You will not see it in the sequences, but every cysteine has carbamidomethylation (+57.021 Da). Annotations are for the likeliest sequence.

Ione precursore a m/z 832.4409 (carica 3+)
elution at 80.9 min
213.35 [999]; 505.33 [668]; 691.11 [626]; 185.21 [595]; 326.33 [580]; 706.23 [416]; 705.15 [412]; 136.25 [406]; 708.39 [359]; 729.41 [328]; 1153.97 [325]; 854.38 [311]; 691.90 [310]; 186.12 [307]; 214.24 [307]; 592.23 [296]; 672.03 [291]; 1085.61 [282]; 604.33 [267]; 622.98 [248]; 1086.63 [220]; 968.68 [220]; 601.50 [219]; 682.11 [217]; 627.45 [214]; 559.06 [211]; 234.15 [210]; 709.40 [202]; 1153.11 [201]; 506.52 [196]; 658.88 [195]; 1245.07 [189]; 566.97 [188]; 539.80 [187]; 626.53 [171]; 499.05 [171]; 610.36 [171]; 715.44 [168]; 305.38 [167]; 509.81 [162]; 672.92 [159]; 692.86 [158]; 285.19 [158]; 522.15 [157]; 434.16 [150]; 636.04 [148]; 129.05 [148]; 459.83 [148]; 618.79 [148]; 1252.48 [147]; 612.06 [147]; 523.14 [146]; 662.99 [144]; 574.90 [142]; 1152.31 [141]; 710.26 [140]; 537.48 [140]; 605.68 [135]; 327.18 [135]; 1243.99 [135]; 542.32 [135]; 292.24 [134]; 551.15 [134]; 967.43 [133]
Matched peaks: y2 +SK at 234.15; y4 +EA at 434.16; y5 +A at 505.33; y6 +V at 604.33; y8 +YS at 854.38; y9 +L at 967.43; y12++ +VGQ at 626.53; b2 +VI at 213.35; b3 +L at 326.33; b7 at 708.39; b12++ at 672.03; y1-H2O at 129.05; b12-H2O++ at 662.99; a2 at 185.21; y3 or b6++ at 305.38; imm. Y at 136.25; y5 isotope at 506.52; b7 isotope at 709.40
Candidate: VILPVSVDEYQVGQLYSVAEASK via the M+1 peak (prob. 55%); alternatively VILPVSVDEYQVGQ(+0.98)LYSVAEASK (prob. 15%); alternatively VILPVSVDEYQ(+0.98)VGQLYSVAEASK (prob. 10%)
Observed mass: 2494.301 Da (M+1 peak)

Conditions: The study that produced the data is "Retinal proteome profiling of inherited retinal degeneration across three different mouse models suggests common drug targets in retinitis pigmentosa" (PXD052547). The specimen is from Mus musculus. Recorded for this sample: material: retina; genotype: RhoP23H/WT heterozygous; health: retinitis pigmentosa model (autosomal dominant). The sample was digested using trypsin. Spectra were acquired by HCD fragmentation; the instrument was Orbitrap Fusion Lumos. Fragment m/z values are accurate only to about 0.5.